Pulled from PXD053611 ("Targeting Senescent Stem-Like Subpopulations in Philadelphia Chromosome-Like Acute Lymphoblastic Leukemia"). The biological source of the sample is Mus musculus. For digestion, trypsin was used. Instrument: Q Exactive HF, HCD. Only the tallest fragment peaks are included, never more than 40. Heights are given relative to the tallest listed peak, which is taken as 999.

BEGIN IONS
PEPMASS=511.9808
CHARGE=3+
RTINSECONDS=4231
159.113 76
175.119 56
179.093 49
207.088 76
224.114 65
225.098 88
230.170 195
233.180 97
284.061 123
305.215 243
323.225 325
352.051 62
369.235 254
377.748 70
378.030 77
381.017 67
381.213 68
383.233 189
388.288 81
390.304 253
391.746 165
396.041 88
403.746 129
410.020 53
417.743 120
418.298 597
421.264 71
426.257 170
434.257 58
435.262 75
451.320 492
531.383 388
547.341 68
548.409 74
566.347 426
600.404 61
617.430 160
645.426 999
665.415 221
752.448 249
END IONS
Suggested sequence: [TMTpro]-ILNHSVDK[TMTpro], confident
Elemental formula: C56[13C]14H118N14[15N]4O19
Calculated monoisotopic mass: 1532.9172 Da
Precursor error: +2.2 ppm
Bonds covered: 7 of 7
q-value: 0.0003
From protein: Chromodomain-helicase-DNA-binding protein 4 (Chd4, Q6PDQ2)
Protein positions: 620-627
Taxon: Mus musculus
Neutral mass: 1532.921 Da
Stretches of unproven order: none
What each peak is: 451.320 is y1; 566.347 is y2; 665.415 is y3; 752.448 is y4; 418.298 is b1; 531.383 is b2; 645.426 is b3; 391.746 is b4++; 435.262 is b5++; 383.233 is b4-NH3++; 426.257 is b5-H2O++; 390.304 is a1; 617.430 is a3; 207.088 is int(HS-H2O); 225.098 is int(HS); 305.215 is cleaved tag